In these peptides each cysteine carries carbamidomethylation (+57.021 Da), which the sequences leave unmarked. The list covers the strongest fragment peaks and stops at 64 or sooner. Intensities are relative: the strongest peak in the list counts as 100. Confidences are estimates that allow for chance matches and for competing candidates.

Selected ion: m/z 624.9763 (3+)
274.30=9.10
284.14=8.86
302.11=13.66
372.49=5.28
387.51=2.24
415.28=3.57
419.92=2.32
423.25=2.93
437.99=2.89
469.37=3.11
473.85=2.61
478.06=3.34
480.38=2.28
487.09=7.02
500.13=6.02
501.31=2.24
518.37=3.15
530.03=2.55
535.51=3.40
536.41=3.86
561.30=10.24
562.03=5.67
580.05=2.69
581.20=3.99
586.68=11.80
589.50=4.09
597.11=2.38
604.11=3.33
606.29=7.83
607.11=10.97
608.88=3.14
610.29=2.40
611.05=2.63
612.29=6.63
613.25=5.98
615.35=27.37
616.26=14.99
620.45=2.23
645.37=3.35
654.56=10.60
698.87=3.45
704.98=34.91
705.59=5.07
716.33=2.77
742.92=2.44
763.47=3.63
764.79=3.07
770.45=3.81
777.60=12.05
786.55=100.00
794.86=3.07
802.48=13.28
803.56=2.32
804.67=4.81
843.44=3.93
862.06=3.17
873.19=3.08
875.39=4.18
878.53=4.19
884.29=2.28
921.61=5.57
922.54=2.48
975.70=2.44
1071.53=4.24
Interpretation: DWYTTHAPVSVEDKPK
Match probability: 0.99
Modifications: none
Chemical formula: C85H125N21O27
Error: +0.9 ppm
Matched intensity: 50%
Bonds covered: 7 of 15
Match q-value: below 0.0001
Order not shown by the fragments: T5-H6, P8-V9, S10-K16
Peaks accounted for:
274.30=9.10 = a_2
284.14=8.86 = b_2-H2O
302.11=13.66 = b_2
372.49=5.28 = unknown
387.51=2.24 = unknown
415.28=3.57 = unknown
419.92=2.32 = unknown
423.25=2.93 = unknown
437.99=2.89 = unknown
469.37=3.11 = unknown
473.85=2.61 = unknown
478.06=3.34 = unknown
480.38=2.28 = unknown
487.09=7.02 = unknown
500.13=6.02 = unknown
501.31=2.24 = unknown
518.37=3.15 = unknown
530.03=2.55 = unknown
535.51=3.40 = y_10(2+)
536.41=3.86 = b_9(2+)
561.30=10.24 = unknown
562.03=5.67 = unknown
580.05=2.69 = unknown
581.20=3.99 = unknown
586.68=11.80 = y_15(3+)
589.50=4.09 = unknown
597.11=2.38 = unknown
604.11=3.33 = unknown
606.29=7.83 = unknown
607.11=10.97 = unknown
608.88=3.14 = unknown
610.29=2.40 = unknown
611.05=2.63 = unknown
612.29=6.63 = unknown
613.25=5.98 = unknown
615.35=27.37 = unknown
616.26=14.99 = unknown
620.45=2.23 = unknown
645.37=3.35 = unknown
654.56=10.60 = y_12(2+)
698.87=3.45 = unknown
704.98=34.91 = y_13(2+)
705.59=5.07 = unknown
716.33=2.77 = unknown
742.92=2.44 = unknown
763.47=3.63 = unknown
764.79=3.07 = unknown
770.45=3.81 = unknown
777.60=12.05 = y_14-H2O(2+)
786.55=100.00 = y_14(2+)
794.86=3.07 = unknown
802.48=13.28 = y_7
803.56=2.32 = y_7 13C
804.67=4.81 = unknown
843.44=3.93 = unknown
862.06=3.17 = unknown
873.19=3.08 = unknown
875.39=4.18 = b_7
878.53=4.19 = unknown
884.29=2.28 = unknown
921.61=5.57 = unknown
922.54=2.48 = unknown
975.70=2.44 = unknown
1071.53=4.24 = b_9

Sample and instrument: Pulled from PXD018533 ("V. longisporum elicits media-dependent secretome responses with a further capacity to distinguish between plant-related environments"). The origin of the sample is Verticillium longisporum. Recorded for this sample: strain: Vl43; material: culture supernatant (exoproteome); medium: simulated xylem medium; time: 4 days in test medium after 4 days pre-culture. The digestion used trypsin. Tandem mass spectra were obtained on LTQ Orbitrap Velos by means of CID fragmentation. Expect fragment mass errors of up to 0.5 m/z.